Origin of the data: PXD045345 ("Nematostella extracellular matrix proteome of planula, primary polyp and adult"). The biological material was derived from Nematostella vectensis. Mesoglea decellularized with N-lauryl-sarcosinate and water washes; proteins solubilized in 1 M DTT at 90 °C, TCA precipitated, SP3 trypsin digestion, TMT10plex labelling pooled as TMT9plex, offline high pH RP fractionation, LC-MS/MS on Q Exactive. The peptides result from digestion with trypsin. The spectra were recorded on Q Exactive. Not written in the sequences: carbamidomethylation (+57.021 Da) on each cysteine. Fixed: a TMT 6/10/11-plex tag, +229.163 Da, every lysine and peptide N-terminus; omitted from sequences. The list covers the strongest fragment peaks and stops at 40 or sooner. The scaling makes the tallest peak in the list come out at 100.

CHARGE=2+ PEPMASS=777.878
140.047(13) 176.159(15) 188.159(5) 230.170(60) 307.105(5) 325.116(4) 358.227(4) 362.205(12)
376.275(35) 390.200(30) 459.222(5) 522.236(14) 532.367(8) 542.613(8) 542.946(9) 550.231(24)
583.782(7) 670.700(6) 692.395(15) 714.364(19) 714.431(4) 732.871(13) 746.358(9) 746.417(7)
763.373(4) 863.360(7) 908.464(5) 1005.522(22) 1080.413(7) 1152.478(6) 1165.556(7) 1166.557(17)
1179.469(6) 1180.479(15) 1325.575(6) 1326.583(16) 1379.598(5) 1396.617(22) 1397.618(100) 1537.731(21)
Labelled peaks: y_1 +K at 376.275; y_3 +GV at 532.367; y_4 +C at 692.395; y_6 +SE at 908.464; y_7 +P at 1005.522; y_8 +C at 1165.556; b_1 +C at 390.200; b_2 +C at 550.231; b_5 +PSE at 863.360; b_7 +CG at 1080.413; b_8 +V at 1179.469; a_1 at 362.205; a_2 at 522.236; cleaved tag at 230.170
Possible identities: {"CCPSECGVK": "very high, 99%"}
Mods: only the fixed ones
Elemental formula: C57[13C]8H109N15[15N]2O20S3
Explained intensity: 43%
Cleavages seen: 7 of 8
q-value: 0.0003
From protein: Uncharacterized protein (NEMVEDRAFT_v1g207295, A7S5X4)
Residues the ladder does not order: S4-E5